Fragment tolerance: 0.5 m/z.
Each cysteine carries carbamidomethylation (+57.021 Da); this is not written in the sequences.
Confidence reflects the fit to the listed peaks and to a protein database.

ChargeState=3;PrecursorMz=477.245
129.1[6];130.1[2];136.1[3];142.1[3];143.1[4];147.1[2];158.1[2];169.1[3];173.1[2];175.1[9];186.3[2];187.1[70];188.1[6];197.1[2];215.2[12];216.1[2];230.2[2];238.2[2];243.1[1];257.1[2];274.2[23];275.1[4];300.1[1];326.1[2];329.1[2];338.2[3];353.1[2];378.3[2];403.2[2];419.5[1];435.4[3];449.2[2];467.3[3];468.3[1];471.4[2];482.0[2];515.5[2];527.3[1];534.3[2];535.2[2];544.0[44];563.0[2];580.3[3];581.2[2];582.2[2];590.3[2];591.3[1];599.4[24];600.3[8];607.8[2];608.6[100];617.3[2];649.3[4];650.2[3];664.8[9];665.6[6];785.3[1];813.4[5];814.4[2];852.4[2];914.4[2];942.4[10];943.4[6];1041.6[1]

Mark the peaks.
y1 +R at 175.1 | y2 +V at 274.2 | y3 +E at 403.2 | y5 +PV at 599.4 | y7++ +NR at 435.4 | y8++ +C at 515.5 | y9++ +G at 544.0 | y10++ +E at 608.6 | y11++ +L at 664.8 | b2 +TL at 215.2 | y2-NH3 at 257.1 | b7-H2O at 813.4 | a2 at 187.1 | y5 isotope at 600.3 | b7-H2O isotope at 814.4

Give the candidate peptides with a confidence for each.
TLEGCNRPVEVR
Probability: 99%

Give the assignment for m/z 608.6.
Peak m/z 608.6 -> y10++: the last 10 residues (EGCNRPVEVR), charge 2+.